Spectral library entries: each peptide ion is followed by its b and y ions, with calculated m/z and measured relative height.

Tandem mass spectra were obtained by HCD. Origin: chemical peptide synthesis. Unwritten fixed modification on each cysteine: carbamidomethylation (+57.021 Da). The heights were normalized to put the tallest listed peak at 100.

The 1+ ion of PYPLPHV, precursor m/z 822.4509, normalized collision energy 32
255.145	18	y2
261.123	24	b2
352.198	100	y3
358.176	15	b3
465.282	3	y4
471.260	7	b4
562.335	30	y5
568.313	3	b5
705.372	3	b6
725.398	7	y6

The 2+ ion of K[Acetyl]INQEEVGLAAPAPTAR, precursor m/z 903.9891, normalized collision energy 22
175.119	4	y1
246.156	3	y2
284.197	13	b2
398.240	6	b3
444.257	26	y4
515.294	3	y5
526.298	8	b4
612.346	100	y6
655.341	12	b5
683.383	58	y7
754.421	41	y8
762.394	6	y15(2+)
784.384	11	b6
867.505	9	y9
883.452	22	b7
924.526	49	y10
940.473	7	b8
1023.595	16	y11
1053.557	19	b9
1124.595	27	b10
1152.637	14	y12
1195.632	33	b11
1281.680	9	y13
1363.722	7	b13
1409.738	4	y14
1523.781	12	y15

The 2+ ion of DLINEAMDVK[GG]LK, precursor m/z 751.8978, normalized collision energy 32
147.113	12	y1
229.118	94	b2
260.197	11	y2
342.202	21	b3
456.245	6	b4
502.335	42	y3
524.279	2	y8(2+)
581.300	6	y9(2+)
585.288	13	b5
601.403	31	y4
637.842	3	y10(2+)
656.325	5	b6
716.430	39	y5
847.471	65	y6
902.392	7	b8
918.508	89	y7
1047.550	50	y8
1161.593	100	y9
1274.677	13	y10

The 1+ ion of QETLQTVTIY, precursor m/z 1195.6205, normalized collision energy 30
258.108	83	b2
359.156	100	b3
472.240	90	b4
600.299	61	b5
701.346	45	b6
800.415	21	b7

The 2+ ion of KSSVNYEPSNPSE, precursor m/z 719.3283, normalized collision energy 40
148.060	10	y1
216.134	3	b2
235.092	52	y2
303.166	3	b3
332.145	100	y3
402.235	8	b4
446.188	6	y4
516.278	9	b5
630.273	6	y6
679.341	12	b6
808.384	31	b7
905.436	1	b8
992.468	3	b9
1106.511	11	b10

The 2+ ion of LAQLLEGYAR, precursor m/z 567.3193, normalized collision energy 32
175.119	42	y1
185.128	24	b2
246.156	6	y2
313.187	58	b3
409.219	3	y3
426.271	9	b4
466.241	100	y4
595.283	79	y5
708.367	91	y6
821.452	67	y7
949.510	24	y8
1020.547	15	y9

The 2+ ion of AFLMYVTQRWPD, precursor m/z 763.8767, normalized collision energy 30
219.113	74	b2
231.098	67	y2
332.197	88	b3
417.177	9	y3
463.237	13	b4
573.278	23	y4
701.337	17	y5
725.369	4	b6
802.384	68	y6
901.453	66	y7
1064.516	100	y8
1110.576	24	b9
1195.556	51	y9
1296.656	18	b10
1308.641	15	y10

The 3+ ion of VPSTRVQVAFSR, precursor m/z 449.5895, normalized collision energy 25
197.128	3	b2
384.722	3	b7(2+)
409.219	3	y3
480.257	3	y4
532.304	9	y9(2+)
575.820	76	y10(2+)
579.325	3	y5
624.346	100	y11(2+)

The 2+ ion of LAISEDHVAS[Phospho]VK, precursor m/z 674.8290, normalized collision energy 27
147.113	76	y1
185.128	100	b2
246.181	33	y2
298.213	31	b3
526.226	36	y9(2+)
582.768	89	y10(2+)
720.344	31	y6
766.373	29	b7
865.441	34	b8
936.479	32	b9
1051.446	94	y9
1164.530	45	y10

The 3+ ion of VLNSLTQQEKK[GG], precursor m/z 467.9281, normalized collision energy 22
213.160	37	b2
261.156	5	y1
323.680	2	y4(2+)
327.203	6	b3
387.709	3	y5(2+)
389.251	4	y2
414.235	4	b4
438.233	14	y6(2+)
494.775	11	y7(2+)
518.293	9	y3
527.319	3	b5
538.291	29	y8(2+)
595.312	100	y9(2+)
646.352	15	y4
651.854	27	y10(2+)
774.410	9	y5
875.458	21	y6
988.542	5	y7
1075.574	2	y8

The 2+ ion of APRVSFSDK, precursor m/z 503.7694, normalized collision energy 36
147.113	64	y1
169.097	100	b2
262.140	28	y2
325.198	13	b3
349.172	15	y3
424.267	4	b4
468.251	13	y8(2+)
496.240	6	y4
511.299	25	b5
583.272	6	y5
658.367	28	b6
682.341	7	y6
745.399	24	b7
860.426	75	b8
935.495	3	y8